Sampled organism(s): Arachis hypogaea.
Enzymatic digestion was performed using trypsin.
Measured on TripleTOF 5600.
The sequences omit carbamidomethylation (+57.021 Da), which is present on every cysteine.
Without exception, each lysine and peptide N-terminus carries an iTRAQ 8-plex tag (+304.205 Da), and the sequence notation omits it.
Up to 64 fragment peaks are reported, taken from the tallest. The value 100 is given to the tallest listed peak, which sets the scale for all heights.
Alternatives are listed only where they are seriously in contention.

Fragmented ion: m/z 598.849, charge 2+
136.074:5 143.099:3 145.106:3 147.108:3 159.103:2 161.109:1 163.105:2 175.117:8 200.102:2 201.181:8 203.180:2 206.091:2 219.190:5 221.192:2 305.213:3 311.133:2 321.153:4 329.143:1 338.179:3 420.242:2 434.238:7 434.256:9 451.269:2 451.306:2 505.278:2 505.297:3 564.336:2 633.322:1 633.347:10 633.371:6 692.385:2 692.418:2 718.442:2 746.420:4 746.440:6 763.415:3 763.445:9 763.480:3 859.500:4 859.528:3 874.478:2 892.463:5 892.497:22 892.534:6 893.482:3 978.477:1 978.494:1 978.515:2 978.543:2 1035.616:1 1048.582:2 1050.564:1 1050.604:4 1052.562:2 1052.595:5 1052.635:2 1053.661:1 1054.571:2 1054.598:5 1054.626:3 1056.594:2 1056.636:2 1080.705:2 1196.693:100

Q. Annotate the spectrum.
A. y1+ +R 175.117; y2+ +Y 338.179; y3+ +L 451.269; y5+ +QI 692.418; y6+ +A 763.445; b1+ +E 434.256; b2+ +A 505.297; b3+ +Q 633.347; b4+ +I 746.440; b5+ +L 859.528; y2-NH3+ 321.153; y3-NH3+ 434.238; y6-NH3+ 746.420; a4+ 718.442; precursor+ 1196.693; imm(Y) 136.074; intact tag 305.213

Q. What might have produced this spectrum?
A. {"EAQILYR": 0.99}

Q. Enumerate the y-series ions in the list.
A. y1, y2, y3, y5 and y6.

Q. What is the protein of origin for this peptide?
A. Protein TIC110 (Ahy_B07g087254, A0A444YBN6), residues 314 to 320 (shared; other genes: 5).